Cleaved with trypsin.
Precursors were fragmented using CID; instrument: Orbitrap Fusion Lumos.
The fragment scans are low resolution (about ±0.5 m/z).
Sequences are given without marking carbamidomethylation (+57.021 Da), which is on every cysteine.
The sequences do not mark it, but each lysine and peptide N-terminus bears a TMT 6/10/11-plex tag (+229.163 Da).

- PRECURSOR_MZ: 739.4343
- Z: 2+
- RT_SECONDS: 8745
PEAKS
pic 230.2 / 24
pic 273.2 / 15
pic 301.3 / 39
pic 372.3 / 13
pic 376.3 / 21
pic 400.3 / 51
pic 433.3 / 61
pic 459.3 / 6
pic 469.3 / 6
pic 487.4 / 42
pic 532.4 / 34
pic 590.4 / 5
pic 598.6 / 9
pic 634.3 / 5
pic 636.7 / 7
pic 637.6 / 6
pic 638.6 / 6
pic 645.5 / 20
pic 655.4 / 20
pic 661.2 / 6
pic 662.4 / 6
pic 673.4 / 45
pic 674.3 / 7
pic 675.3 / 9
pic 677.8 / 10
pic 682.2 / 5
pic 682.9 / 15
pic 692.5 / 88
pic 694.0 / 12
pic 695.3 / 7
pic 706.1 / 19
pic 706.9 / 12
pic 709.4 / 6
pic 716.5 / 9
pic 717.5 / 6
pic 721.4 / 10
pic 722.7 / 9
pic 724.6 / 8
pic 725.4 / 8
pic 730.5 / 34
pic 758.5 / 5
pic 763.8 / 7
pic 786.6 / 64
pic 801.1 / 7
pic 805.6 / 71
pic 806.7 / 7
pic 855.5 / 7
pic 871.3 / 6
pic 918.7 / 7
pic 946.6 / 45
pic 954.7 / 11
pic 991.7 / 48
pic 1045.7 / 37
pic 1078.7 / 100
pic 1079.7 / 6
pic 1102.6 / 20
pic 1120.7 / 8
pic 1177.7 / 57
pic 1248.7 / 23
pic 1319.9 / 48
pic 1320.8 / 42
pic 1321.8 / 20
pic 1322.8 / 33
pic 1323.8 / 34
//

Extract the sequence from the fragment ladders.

Precursor: m/z 739.4343; charge: 2+; neutral mass: 1476.854 Da.

Take water plus a proton (19.018) as the start and read the y series from the C-terminus:
y1 376.3: +357.3 = K(+229.16)
y2 433.3: +57.0 = G
y3 532.4: +99.1 = V
y4 692.5: +160.1 = C(+57.02)
y5 805.6: +113.1 = L/I
y6 991.7: +186.1 = W
y7 1078.7: +87.0 = S
y8 1177.7: +99.0 = V
End of the y ladder to MH+: 300.2 = A with the terminal +229.16

From the N-terminus, the b series, with one proton (1.007) as its origin:
b1 301.3: +300.3 = A with the terminal +229.16
b2 400.3: +99.0 = V
b3 487.4: +87.1 = S
b4 673.4: +186.0 = W
b5 786.6: +113.2 = L/I
b6 946.6: +160.0 = C(+57.02)
b7 1045.7: +99.1 = V
b8 1102.6: +56.9 = G
MH+ minus water minus the last b ion: 357.3 = K(+229.16)

The match is the peptide AVSWLCVGK. Its calculated mass is 1476.853 Da. Telling L from I takes more than these masses.

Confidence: very high, 99%
Matched peaks: 273.2 a1+, 301.3 b1+, 372.3 a2+, 376.3 y1+, 400.3 b2+, 433.3 y2+, 459.3 a3+, 469.3 b3-H2O+, 487.4 b3+, 532.4 y3+, 645.5 a4+, 655.4 b4-H2O+, 673.4 b4+, 674.3 b4+ isotope, 692.5 y4+, 730.5 p-H2O++, 758.5 a5+, 786.6 b5+, 805.6 y5+, 806.7 y5+ isotope, 918.7 a6+, 946.6 b6+, 991.7 y6+, 1045.7 b7+, 1078.7 y7+, 1079.7 y7+ isotope, 1102.6 b8+, 1177.7 y8+